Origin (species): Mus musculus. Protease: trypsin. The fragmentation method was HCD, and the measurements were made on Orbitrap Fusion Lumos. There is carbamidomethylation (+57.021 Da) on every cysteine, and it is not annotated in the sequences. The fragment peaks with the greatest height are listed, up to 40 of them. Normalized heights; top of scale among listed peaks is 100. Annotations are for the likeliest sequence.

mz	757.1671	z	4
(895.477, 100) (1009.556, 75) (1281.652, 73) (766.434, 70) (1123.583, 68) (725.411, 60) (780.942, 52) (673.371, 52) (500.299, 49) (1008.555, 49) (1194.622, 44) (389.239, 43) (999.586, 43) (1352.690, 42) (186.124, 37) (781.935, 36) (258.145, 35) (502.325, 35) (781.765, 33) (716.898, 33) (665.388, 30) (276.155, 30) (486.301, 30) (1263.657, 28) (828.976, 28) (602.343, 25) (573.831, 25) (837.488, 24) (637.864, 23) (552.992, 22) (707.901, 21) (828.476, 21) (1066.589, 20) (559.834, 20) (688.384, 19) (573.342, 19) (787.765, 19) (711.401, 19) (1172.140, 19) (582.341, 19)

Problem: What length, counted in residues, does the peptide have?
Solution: It contains 27 residues.

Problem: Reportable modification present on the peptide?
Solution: Negative.

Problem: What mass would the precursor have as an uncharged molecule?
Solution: In daltons, 3024.639, from (m/z − 1.00728) × 4.

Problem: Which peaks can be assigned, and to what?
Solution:
m/z 895.477: y7+
m/z 1009.556: b19++
m/z 1281.652: y11+
m/z 766.434: y6+
m/z 1123.583: y9+
m/z 780.942: b14++
m/z 673.371: b19+++
m/z 500.299: b8++
m/z 1008.555: y8+
m/z 1194.622: y10+
m/z 389.239: y3+
m/z 999.586: b8+
m/z 1352.690: y12+
m/z 186.124: internal-GK
m/z 258.145: y2-H2O+
m/z 502.325: y4+
m/z 716.898: b13++
m/z 665.388: y5+
m/z 276.155: y2+
m/z 1263.657: y11-H2O+
m/z 828.976: b15-NH3++
m/z 602.343: b10++
m/z 573.831: b9++
m/z 837.488: b15++
m/z 637.864: b11++
m/z 707.901: b13-H2O++
m/z 828.476: b15-H2O++
m/z 688.384: b12++
m/z 787.765: b22+++
m/z 1172.140: b22-H2O++
m/z 582.341: b16+++

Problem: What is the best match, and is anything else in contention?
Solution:
1. FGKFIRIHFGATGKLASADIETYLLEK	0.99